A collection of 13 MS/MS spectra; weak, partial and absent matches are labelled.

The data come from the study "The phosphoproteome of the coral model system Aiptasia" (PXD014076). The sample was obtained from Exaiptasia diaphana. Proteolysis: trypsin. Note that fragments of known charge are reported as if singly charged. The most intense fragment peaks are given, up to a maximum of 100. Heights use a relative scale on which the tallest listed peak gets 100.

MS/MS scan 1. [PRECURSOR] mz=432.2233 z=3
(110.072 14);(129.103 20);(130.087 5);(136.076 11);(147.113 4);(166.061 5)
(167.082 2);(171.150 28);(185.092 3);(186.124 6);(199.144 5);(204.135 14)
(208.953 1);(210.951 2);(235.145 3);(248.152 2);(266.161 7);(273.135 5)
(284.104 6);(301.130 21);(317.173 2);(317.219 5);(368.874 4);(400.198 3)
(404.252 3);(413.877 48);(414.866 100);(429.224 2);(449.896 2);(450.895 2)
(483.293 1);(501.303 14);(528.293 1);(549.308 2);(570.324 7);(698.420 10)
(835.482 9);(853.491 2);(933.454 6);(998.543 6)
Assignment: VVYHKS[+79.9663]PSLGK
Posterior probability: 99%
PTMs: phosphorylation on S6 | Monoisotopic mass: 1293.6482 Da | Mass error: -0.1 ppm
Annotation: 110.072 Imm-H, 129.103 y1-18, 130.087 y1-17, 136.076 Imm-Y, 147.113 y1, 171.150 a2, 186.124 y2-18, 199.144 b2, 204.135 y2, 317.219 y3, 400.198 internal VYH, 404.252 y4, 429.224 internal YHK, 483.293 y5-18, 501.303 y5, 528.293 internal VYHK, 549.308 y10-98^2, 570.324 y6-98, 698.420 y7-98, 835.482 y8-98, 933.454 y8, 998.543 y9-98

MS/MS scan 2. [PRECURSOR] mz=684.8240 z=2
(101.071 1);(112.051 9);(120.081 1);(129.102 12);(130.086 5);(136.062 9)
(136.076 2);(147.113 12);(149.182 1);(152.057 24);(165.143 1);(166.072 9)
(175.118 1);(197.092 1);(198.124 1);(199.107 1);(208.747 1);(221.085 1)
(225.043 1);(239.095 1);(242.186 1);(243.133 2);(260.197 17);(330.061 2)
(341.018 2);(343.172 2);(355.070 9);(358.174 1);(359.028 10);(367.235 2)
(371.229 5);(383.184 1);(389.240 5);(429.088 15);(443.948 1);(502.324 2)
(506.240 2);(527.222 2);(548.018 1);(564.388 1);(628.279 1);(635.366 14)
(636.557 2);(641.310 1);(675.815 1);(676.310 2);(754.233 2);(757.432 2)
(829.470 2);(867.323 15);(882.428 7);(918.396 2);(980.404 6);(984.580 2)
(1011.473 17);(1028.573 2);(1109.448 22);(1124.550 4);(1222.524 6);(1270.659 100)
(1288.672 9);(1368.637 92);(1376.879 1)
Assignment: RADS[+79.9663]DELIEIK
Posterior probability: 99%
PTMs: phosphorylation on S4 | Monoisotopic mass: 1367.6334 Da | Mass error: +0.1 ppm | Species: Exaiptasia diaphana
Annotation: 129.102 y1-18, 130.086 y1-17, 147.113 y1, 242.186 y2-18, 260.197 y2, 343.172 b3, 371.229 y3-18, 389.240 y3, 502.324 y4, 506.240 b9-98^2, 527.222 b5-98, 675.815 precursor-18^2, 676.310 precursor-17^2, 754.233 b6, 867.323 b7, 882.428 b8-98, 980.404 b8, 1011.473 b9-98, 1109.448 b9, 1124.550 b10-98, 1222.524 b10, 1368.637 precursor

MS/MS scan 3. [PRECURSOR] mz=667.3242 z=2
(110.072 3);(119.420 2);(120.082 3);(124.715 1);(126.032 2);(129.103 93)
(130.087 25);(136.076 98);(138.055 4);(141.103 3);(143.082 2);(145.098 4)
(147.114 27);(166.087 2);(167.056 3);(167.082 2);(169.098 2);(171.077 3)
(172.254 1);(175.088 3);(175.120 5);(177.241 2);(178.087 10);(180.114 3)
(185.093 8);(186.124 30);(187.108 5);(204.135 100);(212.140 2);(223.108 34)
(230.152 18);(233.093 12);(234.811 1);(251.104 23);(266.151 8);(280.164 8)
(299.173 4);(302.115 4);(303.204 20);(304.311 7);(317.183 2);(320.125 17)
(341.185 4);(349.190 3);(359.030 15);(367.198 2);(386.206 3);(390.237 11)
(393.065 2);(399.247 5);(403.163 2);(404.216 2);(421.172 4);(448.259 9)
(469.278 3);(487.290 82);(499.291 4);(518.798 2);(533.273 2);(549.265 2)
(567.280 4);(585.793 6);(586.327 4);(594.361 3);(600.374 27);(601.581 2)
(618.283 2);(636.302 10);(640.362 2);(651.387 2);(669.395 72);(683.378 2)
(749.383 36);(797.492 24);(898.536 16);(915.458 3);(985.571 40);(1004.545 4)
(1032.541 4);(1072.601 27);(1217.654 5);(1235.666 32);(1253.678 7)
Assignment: YSSTKS[+79.9663]LPSVGK
Posterior probability: 99%
PTMs: phosphorylation on S6 | Monoisotopic mass: 1332.6326 Da | Mass error: +0.9 ppm | Species: Exaiptasia diaphana
Annotation: 129.103 y1-18, 130.087 y1-17, 136.076 Imm-Y, 147.114 y1, 167.082 internal PS-18, 185.093 internal PS, 186.124 y2-18, 187.108 y2-17, 204.135 y2, 212.140 internal TK-18, 223.108 a2, 230.152 internal TK, 233.093 b2-18, 251.104 b2, 299.173 internal STK-18, 303.204 y3, 317.183 internal STK, 320.125 b3-18, 341.185 internal PSVG, 390.237 y4, 399.247 y8-98^2, 404.216 internal SSTK, 421.172 b4-18, 469.278 y5-18, 487.290 y5, 533.273 y10-18^2, 549.265 b5-18, 567.280 b5, 585.793 y11^2, 600.374 y6, 636.302 b6-98, 669.395 y7-98, 749.383 b7-98, 797.492 y8-98, 898.536 y9-98, 985.571 y10-98, 1032.541 b10-98, 1072.601 y11-98

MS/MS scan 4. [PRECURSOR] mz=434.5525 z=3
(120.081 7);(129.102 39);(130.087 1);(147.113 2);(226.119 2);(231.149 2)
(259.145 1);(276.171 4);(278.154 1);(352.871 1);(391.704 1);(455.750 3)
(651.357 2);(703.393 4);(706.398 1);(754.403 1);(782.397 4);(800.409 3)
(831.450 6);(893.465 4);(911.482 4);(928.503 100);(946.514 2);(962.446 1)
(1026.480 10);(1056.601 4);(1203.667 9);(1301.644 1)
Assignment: FKPQS[+79.9663]RLSMK
Posterior probability: 60%
Next best: FKPQSRLS[+79.9663]MK (35%)
These differ only in where the modification sits.
Species: Exaiptasia diaphana
Annotation for the leading candidate: 120.081 Imm-F, 129.102 y1-18, 130.087 y1-17, 147.113 y1, 226.119 internal PQ, 259.145 b2-17, 276.171 b2, 278.154 y2, 703.393 y6-98, 831.450 y7-98, 928.503 y8-98, 1026.480 y8, 1056.601 y9-98, 1301.644 precursor

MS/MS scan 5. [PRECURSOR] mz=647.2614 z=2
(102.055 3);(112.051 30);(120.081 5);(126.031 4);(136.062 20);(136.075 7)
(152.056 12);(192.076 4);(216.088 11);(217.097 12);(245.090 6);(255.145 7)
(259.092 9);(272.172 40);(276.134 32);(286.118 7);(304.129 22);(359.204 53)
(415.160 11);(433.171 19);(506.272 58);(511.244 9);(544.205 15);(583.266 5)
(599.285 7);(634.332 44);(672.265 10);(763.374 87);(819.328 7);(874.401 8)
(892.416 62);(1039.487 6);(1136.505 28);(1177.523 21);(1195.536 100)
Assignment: SS[+79.9663]FEEQFSPR
Posterior probability: 50%
Next best: S[+79.9663]SFEEQFSPR (45%)
These differ only in where the modification sits.
Species: Exaiptasia diaphana
Annotation for the leading candidate: 102.055 Imm-E, 120.081 Imm-F, 255.145 y2-17, 259.092 internal EE, 272.172 y2, 276.134 internal QF, 304.129 b3-98, 359.204 y3, 433.171 b4-98, 506.272 y4, 511.244 y8-18^2, 634.332 y5, 763.374 y6, 874.401 y7-18, 892.416 y7, 1039.487 y8

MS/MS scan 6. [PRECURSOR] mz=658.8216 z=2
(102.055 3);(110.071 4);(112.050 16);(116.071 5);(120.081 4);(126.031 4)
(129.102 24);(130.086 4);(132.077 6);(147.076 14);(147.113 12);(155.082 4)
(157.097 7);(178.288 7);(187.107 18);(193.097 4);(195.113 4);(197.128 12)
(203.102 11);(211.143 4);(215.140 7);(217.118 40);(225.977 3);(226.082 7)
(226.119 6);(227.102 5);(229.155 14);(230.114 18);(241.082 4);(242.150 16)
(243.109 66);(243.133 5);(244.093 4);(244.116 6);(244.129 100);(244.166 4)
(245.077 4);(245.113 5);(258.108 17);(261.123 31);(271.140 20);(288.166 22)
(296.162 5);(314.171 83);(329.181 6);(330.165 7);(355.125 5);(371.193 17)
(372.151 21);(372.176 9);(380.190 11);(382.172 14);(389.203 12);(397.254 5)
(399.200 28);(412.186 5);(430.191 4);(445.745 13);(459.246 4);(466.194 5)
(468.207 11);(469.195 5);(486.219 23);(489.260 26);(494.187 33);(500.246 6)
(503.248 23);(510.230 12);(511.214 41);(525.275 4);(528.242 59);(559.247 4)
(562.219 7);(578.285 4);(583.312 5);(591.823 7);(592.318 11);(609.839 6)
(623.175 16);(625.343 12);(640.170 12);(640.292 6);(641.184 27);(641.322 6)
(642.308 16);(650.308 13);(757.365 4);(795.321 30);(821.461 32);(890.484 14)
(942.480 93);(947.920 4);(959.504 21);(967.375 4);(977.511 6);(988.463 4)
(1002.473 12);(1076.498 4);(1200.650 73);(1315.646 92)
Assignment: AGLSS[+79.9663]PVNNHLK
Posterior probability: 90%
PTMs: phosphorylation on S5 | Monoisotopic mass: 1315.6286 Da | Mass error: +0.1 ppm | Species: Exaiptasia diaphana
Annotation: 110.071 Imm-H, 129.102 y1-18, 130.086 y1-17, 147.113 y1, 242.150 b3, 329.181 b4, 397.254 y3, 445.745 y8-98^2, 486.219 y8-17^2, 489.260 y9-98^2, 609.839 precursor-98^2, 625.343 y5, 650.308 precursor-17^2, 821.461 y7, 890.484 y8-98, 977.511 y9-98, 988.463 y8

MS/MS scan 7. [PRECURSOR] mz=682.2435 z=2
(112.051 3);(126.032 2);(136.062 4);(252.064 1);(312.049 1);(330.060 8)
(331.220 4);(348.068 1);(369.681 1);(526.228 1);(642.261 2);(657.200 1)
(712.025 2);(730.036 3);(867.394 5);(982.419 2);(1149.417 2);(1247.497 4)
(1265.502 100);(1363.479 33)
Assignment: [+42.0106]-GDS[+79.9663]DEEYDRR
Posterior probability: 90%
PTMs: acetylation on the N-terminus and phosphorylation on S3 | Monoisotopic mass: 1362.4725 Da | Mass error: -0.1 ppm
Annotation: 331.220 y2, 369.681 y5^2, 526.228 y8-98^2, 657.200 b6-98, 867.394 y6, 982.419 y7, 1149.417 y8, 1363.479 precursor

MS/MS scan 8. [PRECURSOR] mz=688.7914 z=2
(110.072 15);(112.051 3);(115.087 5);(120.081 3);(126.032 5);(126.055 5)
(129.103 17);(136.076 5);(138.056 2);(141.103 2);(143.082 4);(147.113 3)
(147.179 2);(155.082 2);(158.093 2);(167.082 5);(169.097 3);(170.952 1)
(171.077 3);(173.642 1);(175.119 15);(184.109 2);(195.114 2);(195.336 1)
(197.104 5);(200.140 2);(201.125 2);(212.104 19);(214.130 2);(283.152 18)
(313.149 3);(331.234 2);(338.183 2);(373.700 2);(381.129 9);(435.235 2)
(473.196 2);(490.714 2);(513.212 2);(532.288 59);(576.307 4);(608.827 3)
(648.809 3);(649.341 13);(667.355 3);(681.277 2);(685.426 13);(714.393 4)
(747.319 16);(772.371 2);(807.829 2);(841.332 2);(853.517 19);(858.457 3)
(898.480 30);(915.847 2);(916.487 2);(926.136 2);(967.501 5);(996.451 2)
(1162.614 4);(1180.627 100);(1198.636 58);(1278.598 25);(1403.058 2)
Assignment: GRS[+79.9663]PSIS[+79.9663]PPYR
Posterior probability: 98%
PTMs: phosphorylation on S3 and phosphorylation on S7 | Monoisotopic mass: 1375.5687 Da | Mass error: -0.3 ppm | Species: Exaiptasia diaphana
Annotation: 136.076 Imm-Y, 158.093 y1-17, 175.119 y1, 197.104 b2-17, 214.130 b2, 283.152 b3-98, 338.183 y2, 381.129 b3, 435.235 y3, 532.288 y4, 681.277 y5-18, 714.393 y6-98, 747.319 b7-98, 898.480 y8-98, 996.451 y8

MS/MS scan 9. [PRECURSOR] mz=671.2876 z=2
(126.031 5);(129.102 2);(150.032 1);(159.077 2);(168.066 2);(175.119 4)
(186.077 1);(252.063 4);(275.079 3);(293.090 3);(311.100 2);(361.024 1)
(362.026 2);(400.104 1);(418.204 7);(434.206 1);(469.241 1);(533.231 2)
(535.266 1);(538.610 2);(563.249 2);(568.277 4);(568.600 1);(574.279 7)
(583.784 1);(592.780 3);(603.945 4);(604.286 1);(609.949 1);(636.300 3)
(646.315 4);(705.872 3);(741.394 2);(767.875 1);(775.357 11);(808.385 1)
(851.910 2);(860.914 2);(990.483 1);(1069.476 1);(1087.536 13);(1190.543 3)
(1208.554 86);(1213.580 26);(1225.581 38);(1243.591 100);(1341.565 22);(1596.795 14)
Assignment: S[+79.9663]SPSKEIDQDR
Posterior probability: 70%
Next best: SS[+79.9663]PSKEIDQDR (20%)
These differ only in where the modification sits.
Annotation for the leading candidate: 175.119 y1, 418.204 y3, 469.241 b5-98, 533.231 y4, 535.266 y9-18^2, 646.315 y5, 775.357 y6, 990.483 y8, 1069.476 b10-98, 1087.536 y9, 1341.565 precursor

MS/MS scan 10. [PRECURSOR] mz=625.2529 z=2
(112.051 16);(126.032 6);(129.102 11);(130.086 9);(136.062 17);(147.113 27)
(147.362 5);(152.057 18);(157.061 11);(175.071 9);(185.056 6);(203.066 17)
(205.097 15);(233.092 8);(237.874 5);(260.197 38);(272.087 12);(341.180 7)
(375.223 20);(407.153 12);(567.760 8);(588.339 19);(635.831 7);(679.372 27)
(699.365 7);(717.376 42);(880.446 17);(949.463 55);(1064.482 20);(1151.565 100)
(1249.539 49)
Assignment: SDS[+79.9663]YENVDIK
Posterior probability: 95%
PTMs: phosphorylation on S3 | Monoisotopic mass: 1248.4911 Da | Mass error: +0.1 ppm
Annotation: 129.102 y1-18, 130.086 y1-17, 147.113 y1, 175.071 a2, 185.056 b2-18, 203.066 b2, 260.197 y2, 272.087 b3-98, 375.223 y3, 407.153 internal YEN, 588.339 y5, 699.365 y6-18, 717.376 y6, 880.446 y7, 949.463 y8-98, 1064.482 y9-98

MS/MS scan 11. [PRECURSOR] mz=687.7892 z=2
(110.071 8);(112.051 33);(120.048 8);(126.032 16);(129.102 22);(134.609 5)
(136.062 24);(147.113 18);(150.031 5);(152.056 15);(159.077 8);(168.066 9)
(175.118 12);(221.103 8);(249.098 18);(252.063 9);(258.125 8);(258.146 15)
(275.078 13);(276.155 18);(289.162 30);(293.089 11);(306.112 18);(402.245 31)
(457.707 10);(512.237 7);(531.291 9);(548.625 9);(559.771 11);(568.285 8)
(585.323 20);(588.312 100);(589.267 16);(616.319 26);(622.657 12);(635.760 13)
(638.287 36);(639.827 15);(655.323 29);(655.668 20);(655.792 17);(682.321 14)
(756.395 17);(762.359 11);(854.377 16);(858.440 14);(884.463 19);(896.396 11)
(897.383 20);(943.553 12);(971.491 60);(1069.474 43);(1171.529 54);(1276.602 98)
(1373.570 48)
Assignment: TGM[+15.9949]SQS[+79.9663]VGELGGR
Posterior probability: 99%
PTMs: oxidation on M3 and phosphorylation on S6 | Monoisotopic mass: 1373.5646 Da | Mass error: -0.6 ppm
Annotation: 159.077 b2, 175.118 y1, 289.162 y3, 306.112 b3, 402.245 y4, 531.291 y5, 559.771 y11-98^2, 588.312 y6, 655.792 precursor-64^2, 756.395 y8-98, 854.377 y8, 884.463 y9-98, 971.491 y10-98, 1069.474 y10

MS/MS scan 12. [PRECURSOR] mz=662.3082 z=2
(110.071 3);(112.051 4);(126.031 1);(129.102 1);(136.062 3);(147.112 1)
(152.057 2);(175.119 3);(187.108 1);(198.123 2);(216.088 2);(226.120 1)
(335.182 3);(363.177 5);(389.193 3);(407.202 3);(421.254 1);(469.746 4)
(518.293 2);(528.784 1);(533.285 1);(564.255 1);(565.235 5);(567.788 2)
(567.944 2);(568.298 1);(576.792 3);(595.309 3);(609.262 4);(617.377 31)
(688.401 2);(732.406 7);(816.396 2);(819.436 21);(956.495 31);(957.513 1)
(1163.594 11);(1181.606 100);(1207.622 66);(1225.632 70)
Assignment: T[+79.9663]SVHSDPVFVR
Posterior probability: 60%
Next best: TS[+79.9663]VHSDPVFVR (40%)
These differ only in where the modification sits.
Annotation for the leading candidate: 110.071 Imm-H, 175.119 y1, 407.202 b4-98, 421.254 y3, 469.746 y8-18^2, 609.262 b6-98, 617.377 y5, 732.406 y6, 819.436 y7, 956.495 y8

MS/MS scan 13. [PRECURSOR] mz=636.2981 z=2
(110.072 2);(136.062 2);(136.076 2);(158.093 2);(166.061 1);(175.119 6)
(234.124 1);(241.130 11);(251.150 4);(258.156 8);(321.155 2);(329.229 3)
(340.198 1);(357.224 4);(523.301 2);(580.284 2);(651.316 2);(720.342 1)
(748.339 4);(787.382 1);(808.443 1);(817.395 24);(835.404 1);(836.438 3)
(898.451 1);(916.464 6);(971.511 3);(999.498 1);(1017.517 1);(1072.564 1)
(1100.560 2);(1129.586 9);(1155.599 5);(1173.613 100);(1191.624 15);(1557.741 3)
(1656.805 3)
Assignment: TRVPS[+79.9663]AGGQYR
Posterior probability: 99%
PTMs: phosphorylation on S5 | Monoisotopic mass: 1270.5819 Da | Mass error: -0.2 ppm | Species: Exaiptasia diaphana
Annotation: 136.076 Imm-Y, 158.093 y1-17, 175.119 y1, 241.130 b2-17, 258.156 b2, 321.155 y2-17, 329.229 a3, 340.198 b3-17, 357.224 b3, 523.301 b5-98, 580.284 y5, 651.316 y6, 720.342 y7-98, 817.395 y8-98, 836.438 b9-98, 916.464 y9-98, 999.498 b10-98, 1072.564 y10-98